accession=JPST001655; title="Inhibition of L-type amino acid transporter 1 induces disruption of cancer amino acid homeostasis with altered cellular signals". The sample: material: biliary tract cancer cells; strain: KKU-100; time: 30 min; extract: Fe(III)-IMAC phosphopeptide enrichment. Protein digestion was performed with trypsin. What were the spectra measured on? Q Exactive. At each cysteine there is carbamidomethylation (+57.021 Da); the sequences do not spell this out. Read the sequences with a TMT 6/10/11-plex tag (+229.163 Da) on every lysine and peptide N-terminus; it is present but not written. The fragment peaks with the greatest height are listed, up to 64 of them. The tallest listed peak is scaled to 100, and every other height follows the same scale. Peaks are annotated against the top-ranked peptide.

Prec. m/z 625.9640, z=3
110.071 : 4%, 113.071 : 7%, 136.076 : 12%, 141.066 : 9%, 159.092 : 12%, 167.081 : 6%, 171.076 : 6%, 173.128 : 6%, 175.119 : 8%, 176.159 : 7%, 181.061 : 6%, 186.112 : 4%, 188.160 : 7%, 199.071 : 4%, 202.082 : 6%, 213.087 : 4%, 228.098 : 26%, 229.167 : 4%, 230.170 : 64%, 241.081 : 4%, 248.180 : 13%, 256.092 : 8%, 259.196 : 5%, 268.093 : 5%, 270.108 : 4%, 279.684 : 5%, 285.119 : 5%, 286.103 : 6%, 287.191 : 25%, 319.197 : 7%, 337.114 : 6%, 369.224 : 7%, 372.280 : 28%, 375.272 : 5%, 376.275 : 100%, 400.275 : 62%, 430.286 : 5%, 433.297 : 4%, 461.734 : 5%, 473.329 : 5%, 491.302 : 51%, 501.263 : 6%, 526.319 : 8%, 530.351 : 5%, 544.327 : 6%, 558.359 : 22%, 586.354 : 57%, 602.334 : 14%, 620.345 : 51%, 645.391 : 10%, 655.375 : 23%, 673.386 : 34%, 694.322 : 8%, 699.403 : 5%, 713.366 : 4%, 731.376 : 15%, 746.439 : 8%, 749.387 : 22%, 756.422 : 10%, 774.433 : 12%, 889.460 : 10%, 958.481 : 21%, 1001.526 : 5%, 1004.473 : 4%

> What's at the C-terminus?
Residue: lysine (K).

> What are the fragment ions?
y1 +K = 376.275, y2 +D = 491.302, y3 +E = 620.345, y4 +E = 749.387, b1 +G = 287.191, b2 +L = 400.275, b3 +W = 586.354, b4 +S = 673.386, b5 +T = 774.433, b6 +D = 889.460, y3-H2O = 602.334, y4-H2O = 731.376, y7-H3PO4 = 1004.473, b4-H2O = 655.375, b5-H2O = 756.422, b7-H3PO4 = 958.481, a1 = 259.196, a2 = 372.280, a3 = 558.359, a4 = 645.391, a5 = 746.439, immonium W = 159.092, intact tag = 230.170

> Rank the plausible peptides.
GLWSTDS(ph)AEEDK
Reliability: 99%

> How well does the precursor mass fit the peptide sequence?
The error is -0.2 ppm, given a calculated m/z of 625.9641.

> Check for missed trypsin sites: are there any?
No, none.